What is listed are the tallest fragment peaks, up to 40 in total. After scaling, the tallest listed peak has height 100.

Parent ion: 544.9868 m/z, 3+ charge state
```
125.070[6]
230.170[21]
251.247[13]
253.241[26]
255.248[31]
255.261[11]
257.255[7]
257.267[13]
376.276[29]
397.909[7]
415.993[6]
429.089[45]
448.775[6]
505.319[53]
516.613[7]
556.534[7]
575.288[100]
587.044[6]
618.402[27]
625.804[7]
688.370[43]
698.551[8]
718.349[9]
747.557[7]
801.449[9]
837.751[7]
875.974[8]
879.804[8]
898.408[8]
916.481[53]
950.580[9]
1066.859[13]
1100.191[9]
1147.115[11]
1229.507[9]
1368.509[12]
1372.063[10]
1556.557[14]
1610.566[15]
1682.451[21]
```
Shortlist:
* [+229.1629]-TEDILDVIEK[+229.1629] (99%)
Modified residues: a TMT 6/10/11-plex tag on the N-terminus and a TMT 6/10/11-plex tag on K10; Formula: C67[13C]8H127N13[15N]2O24; Calculated monoisotopic mass: 1631.9387 Da; Error: -0.1 ppm; Bonds covered: 7 of 9; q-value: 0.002; Protein's organism: Cyprinodon variegatus; Measured neutral mass: 1631.939 Da; Residues whose order the peaks leave open: T1-D3
Ion assignments:
230.170	whole tag
376.276	y1+
505.319	y2+
575.288	b3+
618.402	y3+
688.370	b4+
801.449	b5+
916.481	b6+

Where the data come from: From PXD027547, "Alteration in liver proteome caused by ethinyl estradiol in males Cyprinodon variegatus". Sample origin: Cyprinodon variegatus. Sample conditions: run type: fraction series; material: liver; sex: male; TMT mix: 5 ethinyl estradiol 100 ng/L pools and 5 solvent control (DMSO) pools; time: 7 days exposure. Proteins were subjected to digestion with trypsin. The experiment used LTQ Orbitrap Elite as its mass spectrometer.